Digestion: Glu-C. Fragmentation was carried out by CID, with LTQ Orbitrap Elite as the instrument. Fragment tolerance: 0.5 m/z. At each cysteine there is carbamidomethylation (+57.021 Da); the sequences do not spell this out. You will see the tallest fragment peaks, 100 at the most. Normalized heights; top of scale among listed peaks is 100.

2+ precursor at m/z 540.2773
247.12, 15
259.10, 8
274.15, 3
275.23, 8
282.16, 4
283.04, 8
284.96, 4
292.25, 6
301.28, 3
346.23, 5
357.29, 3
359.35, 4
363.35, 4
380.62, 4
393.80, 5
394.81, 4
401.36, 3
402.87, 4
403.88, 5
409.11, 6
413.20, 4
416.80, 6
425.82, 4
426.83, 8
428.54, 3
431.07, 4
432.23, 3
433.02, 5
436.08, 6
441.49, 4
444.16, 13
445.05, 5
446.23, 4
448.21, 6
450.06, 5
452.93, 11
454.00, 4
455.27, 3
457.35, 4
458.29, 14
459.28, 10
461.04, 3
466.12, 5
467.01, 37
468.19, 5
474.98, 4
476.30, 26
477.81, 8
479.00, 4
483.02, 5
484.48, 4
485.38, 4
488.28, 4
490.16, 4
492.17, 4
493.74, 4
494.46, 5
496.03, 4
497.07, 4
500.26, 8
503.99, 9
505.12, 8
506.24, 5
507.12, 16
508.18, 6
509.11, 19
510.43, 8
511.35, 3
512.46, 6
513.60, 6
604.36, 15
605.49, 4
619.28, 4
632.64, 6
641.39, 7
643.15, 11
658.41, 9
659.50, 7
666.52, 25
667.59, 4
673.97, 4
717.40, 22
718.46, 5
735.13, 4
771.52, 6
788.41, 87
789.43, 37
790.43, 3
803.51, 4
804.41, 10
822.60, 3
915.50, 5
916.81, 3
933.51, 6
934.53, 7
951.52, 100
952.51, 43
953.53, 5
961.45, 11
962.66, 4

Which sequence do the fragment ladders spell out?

Taking the precursor at m/z 540.2773 with its charge of 2+, we get a neutral mass of 1078.540 Da.

y series, read from the C-terminus, starting from water plus a proton (19.018):
y(n) 448.21: +429.19 = a gap, left open
y(n) 604.36: +156.15 = R
y(n) 717.40: +113.04 = L/I
y(n) 788.41: +71.01 = A
y(n) 951.52: +163.11 = Y
The last y ion falls 128.03 short of MH+, which corresponds to K/Q

Beginning at a proton (1.007), read the b ions from the N-terminus:
b2 292.25: +291.24 = perhaps C(+57.02) + M, or K/Q + Y (order unknown)
b3 363.35: +71.10 = A
b4 476.30: +112.95 = L/I
b(n) 803.51: +327.21 = a gap, left open
Spacing between the final b ion and MH+ minus water: 258.03 = perhaps E + E

Across the two ladders, b 803.51 to the complement of y 448.21: 171.17 = perhaps G + N (order unknown)

From these steps alone: (K/Q)YALR[171.17][258.03]. L is written for L/I.

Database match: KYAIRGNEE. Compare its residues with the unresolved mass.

171.17 = GN (calculated 171.064)
258.03 = EE (calculated 258.085)
Its calculated mass is 1078.541 Da, and the precursor gives 1078.540.

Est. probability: 99%
Annotation: y2-H2O at 259.10 | b2-H2O at 274.15 | b2-NH3 at 275.23 | b2 at 292.25 | b3-NH3 at 346.23 | b3 at 363.35 | y4 at 448.21 | b4-H2O at 458.29 | b8++ at 467.01 | b4 at 476.30 | y5 at 604.36 | y5 13C at 605.49 | y6 at 717.40 | y6 13C at 718.46 | y7 at 788.41 | y7 13C at 789.43 | b7 at 803.51 | b8-NH3 at 915.50 | y8-H2O at 933.51 | y8 at 951.52 | y8 13C at 952.51